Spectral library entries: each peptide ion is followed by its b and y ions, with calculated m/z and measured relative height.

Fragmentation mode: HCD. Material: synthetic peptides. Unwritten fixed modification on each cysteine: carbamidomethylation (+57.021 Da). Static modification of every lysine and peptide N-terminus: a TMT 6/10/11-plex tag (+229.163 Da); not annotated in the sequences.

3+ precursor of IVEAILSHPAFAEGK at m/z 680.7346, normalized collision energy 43
343.254 39 b1
376.276 16 y1
433.297 62 y2
442.323 24 b2
474.771 2 y7(2+)
546.834 3 b8(2+)
562.340 34 y3
571.365 53 b3
630.879 2 b10(2+)
633.377 36 y4
642.402 100 b4
755.486 69 b5
780.445 26 y5
851.482 16 y6
868.570 26 b6
948.535 27 y7
955.603 17 b7

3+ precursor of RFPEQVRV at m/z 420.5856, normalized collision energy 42
118.086 7 y1
193.639 100 b1(2+)
267.173 12 b2(2+)
274.187 51 y2
315.700 7 b3(2+)
364.208 7 y6(2+)
373.256 21 y3
380.221 79 b4(2+)
386.271 18 b1
444.250 68 b5(2+)
493.785 19 b6(2+)
501.314 44 y4
630.357 39 y5
727.410 35 y6
759.435 13 b4
874.478 9 y7
887.494 8 b5

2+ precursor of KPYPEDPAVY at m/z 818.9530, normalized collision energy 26
281.150 2 y2
449.239 7 y4
537.323 5 b5(2+)
587.428 12 b1
594.837 100 b6(2+)
643.363 7 b7(2+)
678.882 62 b8(2+)
728.416 63 b9(2+)
790.362 2 y7
847.544 5 b3
1050.478 4 y9
1073.640 3 b5
1188.667 14 b6
1356.756 3 b8

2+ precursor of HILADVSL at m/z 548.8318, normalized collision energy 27
110.071 2 immonium H
132.102 5 y1
219.134 36 y2
318.202 3 y3
332.721 7 b4(2+)
367.229 4 b1
390.234 100 b5(2+)
439.768 21 b6(2+)
480.313 8 b2
483.285 25 b7(2+)
593.397 9 b3
664.434 7 b4
779.461 37 b5
878.530 21 b6
965.562 3 b7